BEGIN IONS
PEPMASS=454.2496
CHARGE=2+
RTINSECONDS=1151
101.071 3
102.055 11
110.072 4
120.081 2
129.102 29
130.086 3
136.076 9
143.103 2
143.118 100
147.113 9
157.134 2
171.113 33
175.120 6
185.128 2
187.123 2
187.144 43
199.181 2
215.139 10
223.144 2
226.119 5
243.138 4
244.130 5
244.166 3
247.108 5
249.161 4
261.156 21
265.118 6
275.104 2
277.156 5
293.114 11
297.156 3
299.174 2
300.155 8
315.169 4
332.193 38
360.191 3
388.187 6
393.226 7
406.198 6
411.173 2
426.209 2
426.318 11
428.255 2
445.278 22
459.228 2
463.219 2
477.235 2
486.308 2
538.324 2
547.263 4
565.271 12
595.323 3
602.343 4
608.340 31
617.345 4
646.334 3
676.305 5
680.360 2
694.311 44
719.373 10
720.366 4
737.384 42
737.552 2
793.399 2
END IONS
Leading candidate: GLEYIANK - high
Mods: none; Molecular formula: C41H66N10O13; Mass error: +3.9 ppm; Bonds covered: 6 of 7; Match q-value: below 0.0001; Species: Cellulophaga lytica; Order not shown by the fragments: G1-L2
Matched peaks:
imm E: 102.055
y1-H2O: 129.102
y1-NH3: 130.086
imm Y: 136.076
a2: 143.118
y1: 147.113
internal IA-CO: 157.134
b2: 171.113
internal IA: 185.128
y4^2: 223.144
y2-NH3: 244.130
internal YI-CO: 249.161
y2: 261.156
internal EY-CO: 265.118
internal EY-H2O: 275.104
internal YI: 277.156
internal EY: 293.114
internal IAN: 299.174
b3: 300.155
y3-NH3: 315.169
y3: 332.193
y6-H2O^2: 360.191
internal LEY-H2O: 388.187
internal LEY: 406.198
y4-NH3: 428.255
y4: 445.278
b4: 463.219
internal EYIA: 477.235
y5: 608.340
y6-H2O: 719.373
y6: 737.384

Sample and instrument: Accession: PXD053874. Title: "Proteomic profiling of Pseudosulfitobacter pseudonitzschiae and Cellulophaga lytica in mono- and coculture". Species in the dataset: Cellulophaga lytica and Pseudosulfitobacter pseudonitzschiae. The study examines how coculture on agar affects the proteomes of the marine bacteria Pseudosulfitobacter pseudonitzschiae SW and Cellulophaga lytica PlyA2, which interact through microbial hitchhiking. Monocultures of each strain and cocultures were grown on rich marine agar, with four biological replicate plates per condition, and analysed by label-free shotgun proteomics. Experimental condition: material: cells from agar colonies; medium: RMAR agar (1.2% agar). Digested with trypsin. Instrument = Orbitrap Exploris 480; fragmentation = HCD.